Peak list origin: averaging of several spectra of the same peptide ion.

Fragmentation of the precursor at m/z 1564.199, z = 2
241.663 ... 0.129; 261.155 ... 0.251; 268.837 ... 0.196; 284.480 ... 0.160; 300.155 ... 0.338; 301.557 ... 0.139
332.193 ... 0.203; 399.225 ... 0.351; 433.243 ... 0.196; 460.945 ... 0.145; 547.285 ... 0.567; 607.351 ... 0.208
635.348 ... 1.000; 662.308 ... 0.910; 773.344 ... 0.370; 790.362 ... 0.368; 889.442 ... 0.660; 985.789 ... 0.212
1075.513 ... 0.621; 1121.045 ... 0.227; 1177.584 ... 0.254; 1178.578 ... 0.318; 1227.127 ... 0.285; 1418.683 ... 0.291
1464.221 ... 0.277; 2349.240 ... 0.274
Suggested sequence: M[Oxidation]TISTGLEYGPDNEANTGGQWVQDGGTANK [85%]; something else [15%]
PTMs: oxidation on M1 | Molecular formula: C130H199N37O51S | Protein match: Antigen 43 (flu, P39180) | Species: Escherichia coli | Residues whose order the peaks leave open: M1-N16, T17-Q20, N29-K30
Assignments:
y2: 261.155
int. GLE: 300.155
y3: 332.193
y4: 433.243
y6: 547.285
y7: 662.308
y8-NH3: 773.344
y8: 790.362
y9: 889.442
y10: 1075.513
y14: 1418.683

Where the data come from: Sampled organism(s): Escherichia coli. Fragmentation was carried out by HCD.